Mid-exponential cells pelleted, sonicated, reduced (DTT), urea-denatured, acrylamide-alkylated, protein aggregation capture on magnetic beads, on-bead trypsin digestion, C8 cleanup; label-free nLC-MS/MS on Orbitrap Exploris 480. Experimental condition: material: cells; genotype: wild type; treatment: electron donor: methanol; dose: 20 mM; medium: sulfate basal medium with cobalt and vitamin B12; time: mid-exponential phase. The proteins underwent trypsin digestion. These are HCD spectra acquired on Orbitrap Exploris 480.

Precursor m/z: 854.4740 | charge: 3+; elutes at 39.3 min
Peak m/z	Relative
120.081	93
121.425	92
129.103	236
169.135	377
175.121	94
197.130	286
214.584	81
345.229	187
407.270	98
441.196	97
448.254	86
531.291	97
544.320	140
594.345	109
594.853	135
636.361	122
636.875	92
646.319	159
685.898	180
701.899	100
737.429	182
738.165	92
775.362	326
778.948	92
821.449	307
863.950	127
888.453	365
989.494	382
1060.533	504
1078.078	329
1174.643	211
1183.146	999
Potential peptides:
1. VPPIPGRELAGVTTLATLEDADGLR (probable, 90%)
Chemical formula: C112H189N31O37
Monoisotopic mass: 2560.3861 Da
Error: +5.5 ppm
Share of listed intensity explained: 74%
Bonds covered: 12 of 24
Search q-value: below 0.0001
Measured neutral mass: 2560.400 Da
Fragment annotation: 169.135 (a2) | 175.121 (y1) | 197.130 (b2) | 345.229 (y3) | 407.270 (b4) | 531.291 (y5) | 544.320 (b11 2+) | 646.319 (y6) | 685.898 (b14-H2O 2+) | 775.362 (y7) | 821.449 (y24 3+) | 888.453 (y8) | 989.494 (y9) | 1060.533 (y10) | 1078.078 (y21 2+) | 1174.643 (y23-NH3 2+) | 1183.146 (y23 2+)